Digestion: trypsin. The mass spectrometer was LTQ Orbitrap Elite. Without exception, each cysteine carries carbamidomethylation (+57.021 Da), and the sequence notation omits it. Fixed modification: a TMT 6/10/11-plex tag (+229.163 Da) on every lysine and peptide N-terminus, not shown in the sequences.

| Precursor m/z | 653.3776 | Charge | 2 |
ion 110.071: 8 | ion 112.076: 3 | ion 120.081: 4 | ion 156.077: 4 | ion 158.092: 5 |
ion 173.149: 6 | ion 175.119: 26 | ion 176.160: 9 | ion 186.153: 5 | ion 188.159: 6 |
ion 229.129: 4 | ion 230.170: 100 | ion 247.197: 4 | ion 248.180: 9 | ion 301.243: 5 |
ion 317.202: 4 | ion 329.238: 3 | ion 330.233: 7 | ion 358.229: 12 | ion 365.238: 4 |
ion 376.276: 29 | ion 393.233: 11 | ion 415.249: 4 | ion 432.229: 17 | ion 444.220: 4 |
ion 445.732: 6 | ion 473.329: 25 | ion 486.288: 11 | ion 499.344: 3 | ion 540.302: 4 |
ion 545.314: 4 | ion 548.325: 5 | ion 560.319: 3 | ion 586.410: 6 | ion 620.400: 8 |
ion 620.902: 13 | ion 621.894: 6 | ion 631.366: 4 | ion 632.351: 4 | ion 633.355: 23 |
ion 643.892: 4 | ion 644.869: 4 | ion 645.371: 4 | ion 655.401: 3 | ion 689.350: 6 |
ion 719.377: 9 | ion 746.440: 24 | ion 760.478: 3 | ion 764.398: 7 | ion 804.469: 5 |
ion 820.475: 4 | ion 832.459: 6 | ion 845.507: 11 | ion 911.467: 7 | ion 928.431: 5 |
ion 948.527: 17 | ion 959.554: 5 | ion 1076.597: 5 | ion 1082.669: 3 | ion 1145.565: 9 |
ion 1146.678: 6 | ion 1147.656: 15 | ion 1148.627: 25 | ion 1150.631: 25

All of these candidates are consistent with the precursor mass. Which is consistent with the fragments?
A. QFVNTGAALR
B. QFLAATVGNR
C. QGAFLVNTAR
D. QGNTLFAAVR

C, peptide QGAFLVNTAR. For the b and y ions, the match counts are 3 for A, 3 for B, 11 for C and 4 for D.

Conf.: high
Assignments: 120.081 is imm. F | 158.092 is y1-NH3+ | 175.119 is y1+ | 229.129 is y2-NH3+ | 230.170 is tag ion | 330.233 is a1+ | 358.229 is b1+ | 415.249 is b2+ | 444.220 is y4-NH3+ | 486.288 is b3+ | 560.319 is y5+ | 633.355 is b4+ | 644.869 is precursor-NH3++ | 645.371 is precursor-NH3++ iso1 | 746.440 is b5+ | 820.475 is y7+ | 845.507 is b6+ | 948.527 is y9+ | 959.554 is b7+